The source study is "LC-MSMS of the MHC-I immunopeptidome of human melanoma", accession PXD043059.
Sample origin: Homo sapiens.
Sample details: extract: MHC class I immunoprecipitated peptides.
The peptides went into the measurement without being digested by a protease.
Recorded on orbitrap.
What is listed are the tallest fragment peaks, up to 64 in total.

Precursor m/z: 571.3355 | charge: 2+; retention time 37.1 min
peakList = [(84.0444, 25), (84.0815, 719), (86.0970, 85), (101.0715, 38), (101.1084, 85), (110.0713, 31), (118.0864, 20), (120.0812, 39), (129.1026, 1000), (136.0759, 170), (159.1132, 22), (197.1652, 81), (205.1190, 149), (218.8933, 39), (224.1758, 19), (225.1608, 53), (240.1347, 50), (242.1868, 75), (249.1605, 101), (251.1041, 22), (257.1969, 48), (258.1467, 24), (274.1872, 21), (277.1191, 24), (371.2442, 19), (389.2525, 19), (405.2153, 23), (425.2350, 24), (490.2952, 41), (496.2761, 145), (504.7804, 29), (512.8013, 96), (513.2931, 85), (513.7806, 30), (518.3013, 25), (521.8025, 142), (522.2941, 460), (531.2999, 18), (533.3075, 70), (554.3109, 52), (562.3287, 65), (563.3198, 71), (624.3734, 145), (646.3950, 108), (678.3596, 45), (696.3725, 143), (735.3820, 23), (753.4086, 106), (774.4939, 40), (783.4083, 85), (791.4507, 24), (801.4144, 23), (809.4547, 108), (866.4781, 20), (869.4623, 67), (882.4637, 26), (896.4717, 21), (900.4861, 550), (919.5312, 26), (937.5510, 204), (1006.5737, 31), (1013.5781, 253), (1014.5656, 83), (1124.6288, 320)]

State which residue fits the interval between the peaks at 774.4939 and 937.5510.
The gap is 163.0571, which matches tyrosine (Y), residue mass 163.0633.

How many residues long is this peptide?
The peptide is 9 residues long.

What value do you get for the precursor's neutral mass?
It is 1140.656 Da, since (m/z − 1.00728) × 2 gives that value.

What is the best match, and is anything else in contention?
KLFEKKYSV
Match probability: 0.99
Other possibilities: none

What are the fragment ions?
{"Imm-E-H2O": 84.0444, "Imm-K-NH3": 84.0815, "Imm-L/I": 86.0970, "a1": 101.1084, "y1": 118.0864, "Imm-F": 120.0812, "Imm-Y": 136.0759, "y2": 205.1190, "b2-H2O": 224.1758, "b2-NH3": 225.1608, "b2": 242.1868, "b3-H2O": 371.2442, "b3": 389.2525, "int(FEK)": 405.2153, "y4": 496.2761, "b8 2+": 512.8013, "b4": 518.3013, "int(FEKK)": 533.3075, "precursor-H2O 2+": 562.3287, "y5": 624.3734, "b5": 646.3950, "y6": 753.4086, "b6": 774.4939, "y7-H2O": 882.4637, "y7": 900.4861, "b7-H2O": 919.5312, "b7": 937.5510, "b8-H2O": 1006.5737, "y8": 1013.5781}

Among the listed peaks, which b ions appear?
b2, b3, b4, b5, b6, b7 and b8.

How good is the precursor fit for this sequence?
Calculation gives m/z 571.3344, hence an error of +1.9 ppm.

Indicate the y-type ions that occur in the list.
y1, y2, y4, y5, y6, y7 and y8.

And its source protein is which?
TATA box-binding protein-associated factor RNA polymerase I subunit B (TAF1B, Q53T94), residues 567 to 575.